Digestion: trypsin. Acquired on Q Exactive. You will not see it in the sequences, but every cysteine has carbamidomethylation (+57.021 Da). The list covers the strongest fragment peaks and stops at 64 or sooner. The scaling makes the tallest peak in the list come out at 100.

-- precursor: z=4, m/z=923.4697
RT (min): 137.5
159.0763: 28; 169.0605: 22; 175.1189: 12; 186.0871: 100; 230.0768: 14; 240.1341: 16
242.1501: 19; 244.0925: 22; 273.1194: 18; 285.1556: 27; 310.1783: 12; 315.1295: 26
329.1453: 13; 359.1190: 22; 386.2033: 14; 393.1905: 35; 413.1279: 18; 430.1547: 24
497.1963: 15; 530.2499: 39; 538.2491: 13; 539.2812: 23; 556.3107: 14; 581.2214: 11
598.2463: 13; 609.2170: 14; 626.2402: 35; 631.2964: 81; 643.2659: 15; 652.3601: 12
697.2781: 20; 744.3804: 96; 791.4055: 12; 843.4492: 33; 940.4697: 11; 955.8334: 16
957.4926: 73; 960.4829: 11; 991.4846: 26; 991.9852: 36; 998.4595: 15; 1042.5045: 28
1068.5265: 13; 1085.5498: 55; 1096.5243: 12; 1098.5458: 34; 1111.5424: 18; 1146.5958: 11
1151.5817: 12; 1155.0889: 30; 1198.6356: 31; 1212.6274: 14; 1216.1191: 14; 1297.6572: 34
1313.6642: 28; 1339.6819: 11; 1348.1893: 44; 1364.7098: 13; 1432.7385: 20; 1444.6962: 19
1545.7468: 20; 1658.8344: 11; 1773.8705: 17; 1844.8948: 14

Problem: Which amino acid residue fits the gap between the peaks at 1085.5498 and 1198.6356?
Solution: Gap of 113.0858 observed, consistent with residue mass 113.0841 for leucine or isoleucine (L/I).

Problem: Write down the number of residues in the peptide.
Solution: Residue count: 34.

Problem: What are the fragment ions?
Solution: 175.1189: y1 | 393.1905: y3 | 530.2499: y4 | 631.2964: y5 | 744.3804: y6 | 843.4492: y7 | 957.4926: y8 | 1085.5498: y9 | 1198.6356: y10 | 1313.6642: y11 | 1444.6962: y12 | 1545.7468: y13 | 1658.8344: y14 | 1773.8705: y15 | 1844.8948: y16 | 991.4846: y17^2 | 1155.0889: y20^2 | 1432.7385: y26^2 | 186.0871: b2 | 285.1556: b3 | 643.2659: b6 | 1098.5458: b11 | 940.4697: y8-NH3 | 1068.5265: y9-NH3 | 169.0605: b2-NH3 | 497.1963: b5-NH3 | 626.2402: b6-NH3 | 697.2781: b7-NH3 | 159.0763: int(TG) | 230.0768: int(DN) | 242.1501: int(IQ) | 244.0925: int(NE) | 273.1194: int(TGN) | 315.1295: int(NEA) | 329.1453: int(NVD) | 359.1190: int(DNE) | 386.2033: int(LTGN) | 430.1547: int(DNEA) | 991.9852: y17^2+i

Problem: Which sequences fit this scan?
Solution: {"ANVDNEALGLTGNIILTHADLTMDIQNVITHSMR": "99%"}

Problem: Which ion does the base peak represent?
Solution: That's b2 at m/z 186.0871, in other words the first 2 residues (AN), charge 1+.

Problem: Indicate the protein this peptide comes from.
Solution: Apolipoprotein B-100 isoform X1 (apobb.1, A0A1S3M8X5), residues 3377 to 3410.

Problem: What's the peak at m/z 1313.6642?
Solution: The peak at m/z 1313.6642 comes from y11, that is, the last 11 residues (DIQNVITHSMR), charge 1+.

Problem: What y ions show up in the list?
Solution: y1, y3, y4, y5, y6, y7, y8, y9, y10, y11, y12, y13, y14, y15, y16, y17, y20 and y26.